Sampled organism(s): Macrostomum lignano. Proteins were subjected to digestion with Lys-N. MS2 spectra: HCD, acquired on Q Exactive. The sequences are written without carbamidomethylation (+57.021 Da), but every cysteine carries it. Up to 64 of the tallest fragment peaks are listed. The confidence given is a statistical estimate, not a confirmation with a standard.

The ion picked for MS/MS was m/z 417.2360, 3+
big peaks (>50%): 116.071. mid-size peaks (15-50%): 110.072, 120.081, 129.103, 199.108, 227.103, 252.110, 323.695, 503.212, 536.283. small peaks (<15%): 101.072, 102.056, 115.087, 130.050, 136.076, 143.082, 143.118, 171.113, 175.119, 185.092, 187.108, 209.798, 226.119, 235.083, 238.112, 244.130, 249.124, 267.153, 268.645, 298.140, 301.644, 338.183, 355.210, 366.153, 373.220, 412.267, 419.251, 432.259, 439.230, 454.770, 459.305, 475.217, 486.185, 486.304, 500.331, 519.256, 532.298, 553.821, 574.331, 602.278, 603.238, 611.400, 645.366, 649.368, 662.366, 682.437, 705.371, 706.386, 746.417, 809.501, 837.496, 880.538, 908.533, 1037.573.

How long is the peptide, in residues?
Peptide length = 12 residues.

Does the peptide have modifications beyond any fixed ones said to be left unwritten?
None to report.

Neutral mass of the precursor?
With 1.00728 as the proton mass, (m/z − 1.00728) × 3 = 1248.686 Da.

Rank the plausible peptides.
AAIRAKPEPEAP
Match confidence: confident, 99%

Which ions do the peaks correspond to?
102.06 = imm. E | 115.09 = a2 | 116.07 = y1 | 143.08 = b2 | 187.11 = y2 | 298.14 = y3-H2O | 412.27 = b4 | 419.25 = b8^2+ | 532.30 = b10^2+ | 611.40 = b6 | 809.50 = a8 | 837.50 = b8

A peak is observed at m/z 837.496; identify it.
m/z 837.496 is identified as b8, representing the first 8 residues (AAIRAKPE), charge 1+.

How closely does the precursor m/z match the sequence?
The deviation from the calculated m/z of 417.2348 is +2.8 ppm.